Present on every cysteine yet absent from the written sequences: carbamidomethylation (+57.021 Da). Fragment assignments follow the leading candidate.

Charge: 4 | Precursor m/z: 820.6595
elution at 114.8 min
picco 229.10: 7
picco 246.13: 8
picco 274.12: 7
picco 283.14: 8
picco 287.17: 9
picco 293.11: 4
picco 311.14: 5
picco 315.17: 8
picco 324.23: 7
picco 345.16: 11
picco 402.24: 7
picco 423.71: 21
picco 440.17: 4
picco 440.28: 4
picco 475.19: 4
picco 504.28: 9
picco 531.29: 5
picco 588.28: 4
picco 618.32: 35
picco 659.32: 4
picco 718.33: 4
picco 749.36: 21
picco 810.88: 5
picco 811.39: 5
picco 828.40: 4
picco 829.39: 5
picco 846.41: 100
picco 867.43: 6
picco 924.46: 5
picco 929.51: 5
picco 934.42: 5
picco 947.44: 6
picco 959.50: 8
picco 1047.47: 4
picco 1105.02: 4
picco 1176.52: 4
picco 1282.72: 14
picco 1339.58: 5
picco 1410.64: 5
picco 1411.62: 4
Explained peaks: [(229.10, "int. PM"), (246.13, "int. CL-CO"), (274.12, "int. CL"), (287.17, "a4"), (293.11, "int. YE"), (315.17, "b4"), (324.23, "int. LPL"), (345.16, "int. CLA"), (402.24, "y4"), (423.71, "y8++"), (475.19, "b5"), (531.29, "y5"), (588.28, "b6"), (618.32, "y6"), (659.32, "b7"), (749.36, "y7"), (828.40, "y8-H2O"), (829.39, "y8-NH3"), (846.41, "y8"), (959.50, "y9"), (1282.72, "y12")]
Best candidate: SGAVCLAYETVETDNHHLPLLIPMSEVAGR (confidence 0.90)
Mods: only the fixed ones | Monoisotopic mass: 3278.6064 Da | Mass error: +0.8 ppm | Backbone bonds with an ion: 11 of 29

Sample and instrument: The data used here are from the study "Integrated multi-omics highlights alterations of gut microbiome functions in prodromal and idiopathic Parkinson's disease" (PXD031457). Fecal proteins reduced (DTT), alkylated (iodoacetamide), SP3 bead clean-up, trypsin digestion, two peptide elution fractions; nanoLC on Acclaim PepMap C18 coupled via TriVersa NanoMate to Q Exactive HF, full MS 350-1550 m/z at 120,000 resolution, label-free. Experimental condition: organism: human gut metagenome; material: feces. Cleaved with trypsin. Measurements were performed with Q Exactive HF as the instrument.